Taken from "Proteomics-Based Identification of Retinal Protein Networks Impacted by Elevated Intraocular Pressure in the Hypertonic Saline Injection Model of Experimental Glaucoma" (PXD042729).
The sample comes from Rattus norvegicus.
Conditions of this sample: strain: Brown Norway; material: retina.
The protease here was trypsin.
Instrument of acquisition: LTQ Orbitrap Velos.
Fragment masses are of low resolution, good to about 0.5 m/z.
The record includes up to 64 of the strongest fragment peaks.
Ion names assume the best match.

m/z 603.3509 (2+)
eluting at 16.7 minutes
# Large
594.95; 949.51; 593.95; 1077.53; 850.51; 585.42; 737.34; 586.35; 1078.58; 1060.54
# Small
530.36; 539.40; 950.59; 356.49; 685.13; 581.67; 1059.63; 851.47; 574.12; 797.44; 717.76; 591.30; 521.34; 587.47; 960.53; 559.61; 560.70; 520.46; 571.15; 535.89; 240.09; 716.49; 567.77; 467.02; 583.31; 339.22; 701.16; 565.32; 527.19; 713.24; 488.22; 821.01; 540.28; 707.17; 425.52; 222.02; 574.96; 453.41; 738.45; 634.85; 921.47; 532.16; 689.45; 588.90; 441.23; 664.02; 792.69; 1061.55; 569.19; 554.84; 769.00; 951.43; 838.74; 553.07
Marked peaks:
y8 949.51
precursor-H2O²⁺ 593.95
y9 1077.53
y7 850.51
y6 737.34
y9 iso1 1078.58
y9-NH3 1060.54
b9²⁺ or y9-H2O²⁺ 530.36
y9²⁺ 539.40
y8 iso1 950.59
b9 1059.63
y7 iso1 851.47
y5-NH3 591.30
y4 521.34
b8 960.53
b2-NH3 240.09
b3-NH3 339.22
y6 iso1 738.45
a4 441.23
y9-NH3 iso1 1061.55
Best match: KQVLESFQVK (near certain, 99%)
Modifications: none; Elemental formula: C55H92N14O16; Observed mass: 1204.687 Da; Residues the ladder does not order: E5-S6, F7-Q8